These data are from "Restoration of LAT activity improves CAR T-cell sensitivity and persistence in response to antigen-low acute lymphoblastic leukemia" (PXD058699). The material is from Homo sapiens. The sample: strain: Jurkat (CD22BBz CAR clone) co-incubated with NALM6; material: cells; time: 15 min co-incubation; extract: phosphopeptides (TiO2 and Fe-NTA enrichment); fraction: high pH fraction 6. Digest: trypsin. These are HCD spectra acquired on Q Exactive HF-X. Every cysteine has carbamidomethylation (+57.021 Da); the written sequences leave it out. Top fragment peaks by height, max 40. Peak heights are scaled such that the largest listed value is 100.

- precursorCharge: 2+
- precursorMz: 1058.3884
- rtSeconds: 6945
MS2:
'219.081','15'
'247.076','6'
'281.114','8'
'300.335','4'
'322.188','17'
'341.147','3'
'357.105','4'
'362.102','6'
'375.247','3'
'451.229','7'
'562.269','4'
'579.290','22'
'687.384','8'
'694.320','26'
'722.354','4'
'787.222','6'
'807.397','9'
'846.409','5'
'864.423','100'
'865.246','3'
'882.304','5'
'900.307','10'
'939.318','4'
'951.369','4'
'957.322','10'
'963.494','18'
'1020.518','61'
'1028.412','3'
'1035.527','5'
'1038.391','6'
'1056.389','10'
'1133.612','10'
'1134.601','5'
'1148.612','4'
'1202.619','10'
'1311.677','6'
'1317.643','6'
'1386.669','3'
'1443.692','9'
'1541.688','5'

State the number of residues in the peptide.
18 residues long.

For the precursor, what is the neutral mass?
2114.762 Da; that is (m/z − 1.00728) times 2.

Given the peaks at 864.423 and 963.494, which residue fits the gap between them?
Gap of 99.071 observed, consistent with residue mass 99.068 for valine (V).

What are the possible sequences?
1. DMDDGS[+79.9663]DS[+79.9663]LGVGLDQEFR	very high

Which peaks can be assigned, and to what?
219.081	a2
247.076	b2
322.188	y2
362.102	b3
451.229	y3
562.269	y4-NH3
579.290	y4
694.320	y5
807.397	y6
846.409	y7-H2O
864.423	y7
963.494	y8
1020.518	y9
1202.619	y11-H3PO4
1317.643	y12-H3PO4